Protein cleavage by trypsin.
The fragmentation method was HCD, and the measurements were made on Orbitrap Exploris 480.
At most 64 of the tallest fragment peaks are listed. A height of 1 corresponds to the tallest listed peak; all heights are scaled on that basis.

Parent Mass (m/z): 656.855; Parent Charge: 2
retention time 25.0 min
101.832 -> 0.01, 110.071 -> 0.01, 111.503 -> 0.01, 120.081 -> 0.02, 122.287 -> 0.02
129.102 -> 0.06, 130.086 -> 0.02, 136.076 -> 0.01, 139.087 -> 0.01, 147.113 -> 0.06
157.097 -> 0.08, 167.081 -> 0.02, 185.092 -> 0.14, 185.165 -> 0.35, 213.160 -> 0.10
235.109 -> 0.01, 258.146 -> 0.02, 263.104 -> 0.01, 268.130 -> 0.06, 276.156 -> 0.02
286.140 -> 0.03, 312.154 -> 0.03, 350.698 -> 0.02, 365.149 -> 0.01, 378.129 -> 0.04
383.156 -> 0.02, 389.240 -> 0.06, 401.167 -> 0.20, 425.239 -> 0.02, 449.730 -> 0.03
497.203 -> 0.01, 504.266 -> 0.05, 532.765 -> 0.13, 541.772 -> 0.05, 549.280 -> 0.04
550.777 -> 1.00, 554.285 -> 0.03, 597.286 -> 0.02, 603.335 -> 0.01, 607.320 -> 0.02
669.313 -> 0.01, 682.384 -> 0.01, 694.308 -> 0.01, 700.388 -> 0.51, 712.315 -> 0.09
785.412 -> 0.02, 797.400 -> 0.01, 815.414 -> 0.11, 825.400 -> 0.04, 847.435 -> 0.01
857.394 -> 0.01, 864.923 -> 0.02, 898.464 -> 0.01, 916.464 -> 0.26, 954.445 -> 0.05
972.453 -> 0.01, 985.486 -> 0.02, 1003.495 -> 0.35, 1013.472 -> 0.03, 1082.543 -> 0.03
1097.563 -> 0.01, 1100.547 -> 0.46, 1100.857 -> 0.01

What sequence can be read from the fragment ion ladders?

The neutral mass is 1311.695 Da for the 2+ precursor at m/z 656.855.

y series (read from the C-terminus; start 19.018, water plus a proton):
y1 147.113: +128.095 = K
y2 276.156: +129.043 = E
y3 389.240: +113.084 = L/I
y4 504.266: +115.026 = D
y5 603.335: +99.069 = V
y6 700.388: +97.053 = P
y7 815.414: +115.026 = D
y8 916.464: +101.050 = T
y9 1003.495: +87.031 = S
y10 1100.547: +97.052 = P
Difference between MH+ and the last y ion: 212.16 = maybe L/I + V; order not shown

These singly charged ions give only part of the sequence: [gap 212.16]PSTDPVDLEK. L = Leu or Ile.

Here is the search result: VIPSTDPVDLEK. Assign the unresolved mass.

Gap 212.16 -> VI (212.152)
Total: 1311.692 Da calculated, 1311.695 Da from the precursor.

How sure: 0.99
Annotation: 129.102 y(1)-H2O | 130.086 y(1)-NH3 | 147.113 y(1) | 157.097 int PS-CO | 167.081 int PS-H2O | 185.092 int PS | 185.165 a(2) | 213.160 b(2) | 258.146 y(2)-H2O | 268.130 int PST-H2O | 276.156 y(2) | 286.140 int PST | 312.154 int DPV | 350.698 y(6) 2+ | 389.240 y(3) | 401.167 int PSTD | 425.239 int PVDL | 449.730 y(8)-H2O 2+ | 504.266 y(4) | 541.772 y(10)-H2O 2+ | 550.777 y(10) 2+ | 554.285 int PVDLE | 597.286 int PSTDPV | 603.335 y(5) | 607.320 y(11) 2+ | 682.384 y(6)-H2O | 700.388 y(6) | 797.400 y(7)-H2O | 815.414 y(7) | 916.464 y(8) | 985.486 y(9)-H2O | 1003.495 y(9) | 1082.543 y(10)-H2O | 1100.547 y(10)